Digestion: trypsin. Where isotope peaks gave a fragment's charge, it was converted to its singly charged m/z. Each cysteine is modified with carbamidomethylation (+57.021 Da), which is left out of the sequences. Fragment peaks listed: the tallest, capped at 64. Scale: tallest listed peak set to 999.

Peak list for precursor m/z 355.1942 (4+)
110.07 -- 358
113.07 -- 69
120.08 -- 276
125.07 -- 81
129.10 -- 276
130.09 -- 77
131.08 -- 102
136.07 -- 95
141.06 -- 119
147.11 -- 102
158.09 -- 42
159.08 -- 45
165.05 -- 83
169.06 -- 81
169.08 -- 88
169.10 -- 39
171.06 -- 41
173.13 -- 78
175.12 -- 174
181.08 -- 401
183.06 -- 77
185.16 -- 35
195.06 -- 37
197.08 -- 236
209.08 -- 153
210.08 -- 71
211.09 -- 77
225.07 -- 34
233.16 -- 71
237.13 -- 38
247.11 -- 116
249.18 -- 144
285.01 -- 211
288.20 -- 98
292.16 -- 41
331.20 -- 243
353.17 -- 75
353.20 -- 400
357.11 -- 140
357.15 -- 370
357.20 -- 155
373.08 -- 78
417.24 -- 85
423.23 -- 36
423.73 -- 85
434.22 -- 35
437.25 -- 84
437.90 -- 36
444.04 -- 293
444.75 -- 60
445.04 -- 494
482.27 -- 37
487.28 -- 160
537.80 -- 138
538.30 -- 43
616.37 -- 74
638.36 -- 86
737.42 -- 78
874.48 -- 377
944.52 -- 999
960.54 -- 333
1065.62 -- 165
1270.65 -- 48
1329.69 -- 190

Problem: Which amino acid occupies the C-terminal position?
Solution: Lysine (K)

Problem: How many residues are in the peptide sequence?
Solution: Peptide length = 14 residues.

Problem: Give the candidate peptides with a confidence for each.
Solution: ANGTTVHVGIHPSK [99%]

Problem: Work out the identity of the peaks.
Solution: 110.07: H immonium | 129.10: y1-H2O | 130.09: y1-NH3 | 147.11: y1 | 158.09: a2 | 169.06: b2-NH3 | 292.16: y8+++ | 331.20: y3 | 487.28: y9++ | 537.80: y10++ | 638.36: y6 | 737.42: y7 | 874.48: y8 | 1329.69: y13-NH3

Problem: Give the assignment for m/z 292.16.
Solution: Ion y8+++ is the peak at m/z 292.16: the last 8 residues (HVGIHPSK), charge 3+.

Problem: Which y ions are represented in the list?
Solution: y1, y3, y6, y7, y8, y9 and y10.

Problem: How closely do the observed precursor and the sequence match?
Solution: The calculated m/z equals 355.1941; accordingly, the error equals +0.2 ppm.